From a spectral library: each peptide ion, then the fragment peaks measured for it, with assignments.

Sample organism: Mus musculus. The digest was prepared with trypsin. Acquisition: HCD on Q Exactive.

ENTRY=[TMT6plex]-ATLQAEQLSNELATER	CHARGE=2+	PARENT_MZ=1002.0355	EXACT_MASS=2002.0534
#mass/charge,Height,annotation
102.0557,4,imm(E)
175.1192,43,y1
188.1601,10,
230.0663,13,
230.1707,100,whole tag
231.0982,4,internal TE
273.2126,27,a1
289.2080,8,
301.1037,16,
301.2078,39,b1
317.2026,14,
358.2298,13,
374.2605,13,a2
376.2763,24,
384.2455,4,b2-H2O
402.2553,42,b2
405.2090,4,y3
414.1879,5,
476.2456,9,y4
487.3455,10,a3
515.3408,25,b3
523.3443,16,
532.3679,5,
589.3305,13,y5
615.4028,9,a4
643.3990,34,b4
707.8714,4,
714.4366,16,b5
843.4730,16,b6
919.4476,11,y8
939.4960,4,
971.5344,19,b7
993.5236,12,parent-NH3^2+
1018.4847,4,
1032.5299,4,y9
1160.5953,8,y10
1289.6353,4,y11
1360.6630,11,y12
1471.7069,8,y13-NH3
1488.7303,4,y13
Reliability: 99%

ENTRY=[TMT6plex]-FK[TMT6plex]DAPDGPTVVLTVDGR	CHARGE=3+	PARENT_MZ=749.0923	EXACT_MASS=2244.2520
#mass/charge,Height,annotation
110.0717,6,
116.0710,6,
136.0758,14,
158.0925,13,y1-NH3
175.1191,36,y1
179.0817,12,
215.1142,8,y2-NH3
229.0821,8,
230.1704,42,whole tag
232.1406,85,y2
376.2747,6,
377.2383,6,b1
389.2728,10,
424.7639,6,
425.2656,100,b3^2+
460.7849,11,b4^2+
488.2826,6,
533.2895,5,
534.2894,8,
535.2873,8,
547.2841,7,y5
566.8246,53,b6^2+
578.8491,7,
595.3351,10,b7^2+
660.3684,11,y6
685.3798,18,b9-H2O^2+
692.3968,7,
694.3885,9,b9^2+
694.8853,10,b9^2+ 13C
698.8922,6,
703.3820,8,
734.9113,6,b10-H2O^2+
744.4229,6,
759.4376,8,y7
795.3783,6,
849.5237,14,b3
961.5056,9,
962.5113,11,
975.5112,6,
1113.6283,16,y11
Reliability: 99%

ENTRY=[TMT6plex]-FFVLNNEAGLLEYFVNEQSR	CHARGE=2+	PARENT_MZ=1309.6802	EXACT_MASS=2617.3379
#mass/charge,Height,annotation
110.0719,3,
120.0812,21,imm(F)
136.0761,4,imm(Y)
145.2249,2,
158.0929,7,y1-NH3
170.2402,2,
173.1497,3,
175.1191,14,y1
175.1569,2,
176.1600,7,
186.1533,3,
188.1600,12,
230.1707,100,whole tag
244.0934,4,internal NE
349.2443,33,a1
376.2762,4,
377.2392,69,b1
390.2097,9,y3
496.3130,29,a2
524.3080,88,b2
582.8127,2,
595.3816,21,a3
623.3763,45,b3
633.2946,9,y5
732.3603,3,y6
736.4593,15,b4
850.5019,10,b5
879.4341,2,y7
926.9942,2,
959.8922,3,
964.5463,7,b6
1042.4955,8,y8
1093.5890,4,b7
1099.7322,3,
1153.5258,3,y9-H2O
1206.3235,2,
1454.7085,3,
1538.2837,3,
1659.0634,2,
1807.1106,3,
Reliability: 99%